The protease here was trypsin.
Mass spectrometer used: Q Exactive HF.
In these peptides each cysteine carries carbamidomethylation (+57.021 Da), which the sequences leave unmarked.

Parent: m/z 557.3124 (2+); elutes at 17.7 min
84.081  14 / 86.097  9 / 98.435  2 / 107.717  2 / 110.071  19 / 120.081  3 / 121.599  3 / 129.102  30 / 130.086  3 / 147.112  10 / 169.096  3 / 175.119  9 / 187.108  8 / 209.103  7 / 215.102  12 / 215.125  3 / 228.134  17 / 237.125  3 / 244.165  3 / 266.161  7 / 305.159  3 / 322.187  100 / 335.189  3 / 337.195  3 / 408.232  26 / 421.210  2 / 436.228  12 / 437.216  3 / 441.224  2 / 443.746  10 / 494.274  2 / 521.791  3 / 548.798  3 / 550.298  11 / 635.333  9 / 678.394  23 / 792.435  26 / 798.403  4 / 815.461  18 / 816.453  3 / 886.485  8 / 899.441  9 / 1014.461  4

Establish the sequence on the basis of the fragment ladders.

Precursor m/z 557.3124, charge 2+, neutral mass 1112.610 Da.

From a start of water plus a proton (19.018), the y ions read from the C-terminal end:
y1 175.119: +156.101 = R
y2 322.187: +147.068 = F
y3 437.216: +115.029 = D
y4 550.298: +113.082 = L/I
y5 678.394: +128.096 = K
y6 815.461: +137.067 = H
y7 886.485: +71.024 = A
MH+ minus the last y ion: 227.13 = a gap that could be A + R, or L/I + N, or Q + V

b ladder from the N-terminus, baseline proton = 1.007:
b? 228.134: +227.127 = a gap that could be A + R, or L/I + N, or Q + V
b? 436.228: +208.094 = a gap that could be A + H
b? 792.435: +356.207 = a gap, not read here
Mass difference, last b ion to MH+ minus H2O: 303.17 = a gap that could be F + R

Sequence with mass gaps: <gap 227.127>AHKLDFR. Read L as L or I.

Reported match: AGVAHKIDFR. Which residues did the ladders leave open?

AGV weighs 227.127, for the gap of 227.127.
Peptide mass: 1112.609 Da (calculated).

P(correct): 0.99
What each peak is:
84.081,immonium K-NH3
86.097,immonium L/I
110.071,immonium H
120.081,immonium F
175.119,y1
209.103,int. AH
228.134,b3
266.161,int. HK
305.159,y2-NH3
322.187,y2
408.232,y6 2+
436.228,b5
437.216,y3
443.746,y7 2+
494.274,int. HKID
521.791,y9 2+
548.798,precursor-NH3 2+
550.298,y4
678.394,y5
792.435,b8
815.461,y6
886.485,y7
Likely also present: VDTYSNVSTK (2+), giving y1 147.112, b2 215.102, y3 335.189, y6 635.333, y7 798.403, y8 899.441